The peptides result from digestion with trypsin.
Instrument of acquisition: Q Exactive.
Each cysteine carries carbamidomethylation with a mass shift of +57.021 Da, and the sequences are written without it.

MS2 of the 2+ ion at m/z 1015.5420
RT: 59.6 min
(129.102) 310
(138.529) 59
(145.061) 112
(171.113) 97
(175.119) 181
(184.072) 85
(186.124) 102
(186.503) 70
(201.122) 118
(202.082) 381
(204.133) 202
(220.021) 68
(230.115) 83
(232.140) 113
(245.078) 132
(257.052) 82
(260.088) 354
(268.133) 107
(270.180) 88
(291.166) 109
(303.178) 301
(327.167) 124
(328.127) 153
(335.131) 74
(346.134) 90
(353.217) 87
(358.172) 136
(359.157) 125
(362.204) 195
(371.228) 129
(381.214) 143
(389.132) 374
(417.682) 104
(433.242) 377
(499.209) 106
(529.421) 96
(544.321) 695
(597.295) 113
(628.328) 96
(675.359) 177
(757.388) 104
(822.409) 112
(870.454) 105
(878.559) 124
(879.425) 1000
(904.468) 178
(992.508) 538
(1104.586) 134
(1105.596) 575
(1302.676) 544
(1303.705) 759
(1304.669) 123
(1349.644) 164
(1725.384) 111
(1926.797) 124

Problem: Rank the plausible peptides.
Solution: IGVNSGSLPTSITQEIAASGK, probability 0.99

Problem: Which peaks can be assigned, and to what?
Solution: 204.133 [y2], 291.166 [y3], 362.204 [y4], 433.242 [y5], 675.359 [y7], 904.468 [y9], 1104.586 [y11], 1302.676 [y13], 171.113 [b2], 270.180 [b3], 129.102 [y1-H2O], 186.124 [y2-H2O], 597.295 [b7-H2O]
Further peaks fit a co-eluting peptide: SGDEVECM(ox)ILGYDIQAGR (2+), giving 145.061 [b2], 175.119 [y1], 232.140 [y2], 260.088 [b3], 303.178 [y3], 389.132 [b4], 544.321 [y5], 822.409 [y7], 879.425 [y8], 992.508 [y9], 1105.596 [y10]